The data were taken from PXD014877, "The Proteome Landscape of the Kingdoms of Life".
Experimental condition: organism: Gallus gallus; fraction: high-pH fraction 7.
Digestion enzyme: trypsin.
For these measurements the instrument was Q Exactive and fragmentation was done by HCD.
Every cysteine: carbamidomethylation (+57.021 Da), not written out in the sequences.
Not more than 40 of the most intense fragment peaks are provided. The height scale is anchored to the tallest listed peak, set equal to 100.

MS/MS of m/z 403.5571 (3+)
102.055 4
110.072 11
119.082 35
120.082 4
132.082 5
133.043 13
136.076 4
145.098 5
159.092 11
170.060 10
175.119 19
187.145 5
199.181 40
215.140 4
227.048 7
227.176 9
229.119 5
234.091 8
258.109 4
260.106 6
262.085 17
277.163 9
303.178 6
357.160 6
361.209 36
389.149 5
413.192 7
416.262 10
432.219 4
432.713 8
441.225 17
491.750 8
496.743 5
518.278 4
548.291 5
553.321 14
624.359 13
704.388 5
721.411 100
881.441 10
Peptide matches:
1. ILTCPAHLQR | 99%
Share of listed intensity explained: 74%
Cleavages seen: 9 of 9
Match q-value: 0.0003
Protein match: Glycine N-acyltransferase-like protein (LOC107049269, A0A8V0ZMQ6)
Position in protein: 3-12
Protein's organism: Gallus gallus
Neutral mass: 1207.649 Da
Assigned peaks:
102.055 4 unassigned
110.072 11 immonium H
119.082 35 unassigned
120.082 4 unassigned
132.082 5 unassigned
133.043 13 immonium C(cam)
136.076 4 unassigned
145.098 5 unassigned
159.092 11 unassigned
170.060 10 unassigned
175.119 19 y1
187.145 5 int. LT-CO
199.181 40 a2
215.140 4 int. LT
227.048 7 unassigned
227.176 9 b2
229.119 5 unassigned
234.091 8 int. TC-CO
258.109 4 unassigned
260.106 6 unassigned
262.085 17 int. TC
277.163 9 y4^2
303.178 6 y2
357.160 6 unassigned
361.209 36 y6^2
389.149 5 unassigned
413.192 7 unassigned
416.262 10 y3
432.219 4 unassigned
432.713 8 y7-NH3^2
441.225 17 y7^2
491.750 8 y8^2
496.743 5 unassigned
518.278 4 unassigned
548.291 5 y9^2
553.321 14 y4
624.359 13 y5
704.388 5 y6-NH3
721.411 100 y6
881.441 10 y7